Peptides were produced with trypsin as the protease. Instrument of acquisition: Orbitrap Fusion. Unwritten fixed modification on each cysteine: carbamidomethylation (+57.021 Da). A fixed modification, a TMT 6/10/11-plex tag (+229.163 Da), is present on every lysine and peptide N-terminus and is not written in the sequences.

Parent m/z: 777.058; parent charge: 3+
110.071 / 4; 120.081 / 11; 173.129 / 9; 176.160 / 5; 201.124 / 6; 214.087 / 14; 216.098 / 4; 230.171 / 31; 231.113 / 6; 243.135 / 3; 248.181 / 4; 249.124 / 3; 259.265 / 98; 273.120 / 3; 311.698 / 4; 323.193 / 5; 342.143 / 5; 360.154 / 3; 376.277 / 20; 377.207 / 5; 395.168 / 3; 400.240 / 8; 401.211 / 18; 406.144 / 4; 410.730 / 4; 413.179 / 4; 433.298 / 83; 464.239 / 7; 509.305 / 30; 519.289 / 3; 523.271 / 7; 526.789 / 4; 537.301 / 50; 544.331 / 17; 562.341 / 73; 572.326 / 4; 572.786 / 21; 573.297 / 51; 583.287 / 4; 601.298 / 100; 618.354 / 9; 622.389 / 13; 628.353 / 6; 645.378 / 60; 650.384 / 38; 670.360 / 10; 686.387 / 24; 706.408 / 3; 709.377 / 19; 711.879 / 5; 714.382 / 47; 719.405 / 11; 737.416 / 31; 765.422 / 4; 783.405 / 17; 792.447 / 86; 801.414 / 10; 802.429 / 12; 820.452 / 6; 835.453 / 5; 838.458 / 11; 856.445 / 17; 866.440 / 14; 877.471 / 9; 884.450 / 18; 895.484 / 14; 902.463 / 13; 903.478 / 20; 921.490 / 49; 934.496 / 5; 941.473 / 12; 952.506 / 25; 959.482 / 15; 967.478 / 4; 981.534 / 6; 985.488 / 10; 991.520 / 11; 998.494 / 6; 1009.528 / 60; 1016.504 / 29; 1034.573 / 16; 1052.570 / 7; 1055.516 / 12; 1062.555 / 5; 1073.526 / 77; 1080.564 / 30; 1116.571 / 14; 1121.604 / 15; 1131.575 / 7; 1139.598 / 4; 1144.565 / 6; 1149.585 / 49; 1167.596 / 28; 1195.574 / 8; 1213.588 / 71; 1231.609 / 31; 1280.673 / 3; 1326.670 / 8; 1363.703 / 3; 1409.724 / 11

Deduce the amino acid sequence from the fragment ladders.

The uncharged mass of the precursor at m/z 777.058 (3+) is 2328.152 Da.

With water plus a proton (19.018) as the starting point, the y ladder from the C-terminus reads:
y1 376.277: +357.259 = K(+229.16)
y2 433.298: +57.021 = G
y3 562.341: +129.043 = E
y4 709.377: +147.036 = M(+15.99)
y5 856.445: +147.068 = F
y6 985.488: +129.043 = E
From the end of the y ladder to the whole peptide (MH+): 1343.67 = an open gap

b ions, from the N-terminus, starting at a proton (1.007):
b1 377.207: +376.200 = M(+15.99) with the terminal +229.16
b2 464.239: +87.032 = S
b3 601.298: +137.059 = H
b4 714.382: +113.084 = L/I
b5 801.414: +87.032 = S
b6 902.463: +101.049 = T
b7 959.482: +57.019 = G
b8 1016.504: +57.022 = G
b9 1073.526: +57.022 = G
b10 1144.565: +71.039 = A

Between the cleavages of b 1144.565 and y 985.488, by the precursor mass: 200.11 = tentatively L/I + S, or T + V, order unknown

Reading, N- to C-terminus: M[Oxidation]SHLSTGGGA<gap 200.11>EFM[Oxidation]EGK (unresolved stretches are given as masses). L is written for L/I.

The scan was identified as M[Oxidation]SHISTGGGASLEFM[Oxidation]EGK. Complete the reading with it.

200.11 Da is SL, whose residues add up to 200.116.
The whole peptide comes to 2328.150 Da, against 2328.152 measured.

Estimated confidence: 0.99
Identified fragments: [(110.071, "Imm-H"), (120.081, "Imm-F"), (173.129, "int IS-CO"), (201.124, "int IS"), (216.098, "int TGG"), (230.171, "intact tag"), (243.135, "int LE"), (273.120, "int TGGG"), (376.277, "y1"), (377.207, "b1"), (400.240, "b2-CH4SO"), (401.211, "b5^2"), (433.298, "y2"), (464.239, "b2"), (537.301, "b3-CH4SO"), (544.331, "y3-H2O"), (562.341, "y3"), (572.786, "b10^2"), (583.287, "b3-H2O"), (601.298, "b3"), (645.378, "y4-CH4SO"), (650.384, "b4-CH4SO"), (686.387, "a4"), (709.377, "y4"), (714.382, "b4"), (737.416, "b5-CH4SO"), (783.405, "b5-H2O"), (792.447, "y5-CH4SO"), (801.414, "b5"), (838.458, "b6-CH4SO"), (856.445, "y5"), (884.450, "b6-H2O"), (895.484, "b7-CH4SO"), (902.463, "b6"), (921.490, "y6-CH4SO"), (941.473, "b7-H2O"), (952.506, "b8-CH4SO"), (959.482, "b7"), (967.478, "y6-H2O"), (985.488, "y6"), (998.494, "b8-H2O"), (1009.528, "b9-CH4SO"), (1016.504, "b8"), (1034.573, "y7-CH4SO"), (1055.516, "b9-H2O"), (1073.526, "b9"), (1080.564, "y7-H2O"), (1116.571, "a10"), (1121.604, "y8-CH4SO"), (1144.565, "b10"), (1167.596, "y8-H2O"), (1213.588, "b11-H2O"), (1326.670, "b12-H2O"), (1363.703, "y12-CH4SO"), (1409.724, "b13-CH4SO")]